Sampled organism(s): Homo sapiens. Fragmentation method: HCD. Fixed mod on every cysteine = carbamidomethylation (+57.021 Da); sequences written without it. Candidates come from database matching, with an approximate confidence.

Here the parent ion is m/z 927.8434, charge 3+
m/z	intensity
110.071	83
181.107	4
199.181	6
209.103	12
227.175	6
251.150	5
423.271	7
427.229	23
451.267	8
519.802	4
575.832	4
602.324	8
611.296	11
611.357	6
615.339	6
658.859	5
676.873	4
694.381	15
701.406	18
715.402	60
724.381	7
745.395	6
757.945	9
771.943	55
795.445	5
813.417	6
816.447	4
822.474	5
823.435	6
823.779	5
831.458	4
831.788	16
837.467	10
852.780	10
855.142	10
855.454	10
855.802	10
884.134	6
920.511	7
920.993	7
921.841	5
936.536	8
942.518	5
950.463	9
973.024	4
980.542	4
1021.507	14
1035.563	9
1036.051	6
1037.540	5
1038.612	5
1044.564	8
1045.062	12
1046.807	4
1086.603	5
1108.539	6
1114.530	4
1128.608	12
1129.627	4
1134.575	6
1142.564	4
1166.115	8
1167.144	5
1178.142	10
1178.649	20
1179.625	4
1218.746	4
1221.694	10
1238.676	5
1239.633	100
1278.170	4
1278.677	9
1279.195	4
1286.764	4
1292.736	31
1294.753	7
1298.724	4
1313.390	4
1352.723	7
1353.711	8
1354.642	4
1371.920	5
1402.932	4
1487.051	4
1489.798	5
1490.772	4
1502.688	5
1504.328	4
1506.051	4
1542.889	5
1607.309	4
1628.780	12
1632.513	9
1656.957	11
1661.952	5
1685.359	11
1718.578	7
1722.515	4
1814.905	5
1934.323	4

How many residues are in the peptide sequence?
26 residues long.

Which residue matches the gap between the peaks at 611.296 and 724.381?
Difference 113.085, in line with leucine or isoleucine (L/I) (residue mass 113.084).

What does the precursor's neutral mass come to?
The expression (m/z − 1.00728) × 3 evaluates to 2780.508 Da.

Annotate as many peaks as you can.
y4+ = 427.229 | y7+ +PAV = 694.381 | y8+ +T = 795.445 | y9+ +F = 942.518 | y11+ +AE = 1142.564 | y12+ +P = 1239.633 | y13+ +L = 1352.723 | y13++ = 676.873 | y14+ +H = 1489.798 | y14++ = 745.395 | y19++ = 973.024 | y22++ +CLL = 1166.115 | y23+++ +H = 823.435 | y24++ +S = 1278.170 | b2+ +LL = 227.175 | b4+ +SH = 451.267 | b5+ +C = 611.296 | b6+ +L = 724.381 | b7+ +L = 837.467 | b8+ +V = 936.536 | b10++ +TL = 575.832 | b11+ +A = 1221.694 | b11++ = 611.357 | b12+ +A = 1292.736 | b13++ +H = 715.402 | b14+ +L = 1542.889 | b14++ = 771.943 | b17++ +PAE = 920.511 | b19++ +FT = 1044.564 | b21++ +PA = 1128.608 | b22++ +V = 1178.142 | b19-H2O++ = 1035.563 | a2+ = 199.181 | a4+ = 423.271 | precursor-H2O+++ = 921.841 | int AH-CO = 181.107 | int AH = 209.103 | int HL = 251.150 | imm(H) = 110.071 | b19++ 13C = 1045.062 | b22++ 13C = 1178.649 | y24++ 13C = 1278.677

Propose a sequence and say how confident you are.
#1 LLSHCLLVTLAAHLPAEFTPAVHASL	0.99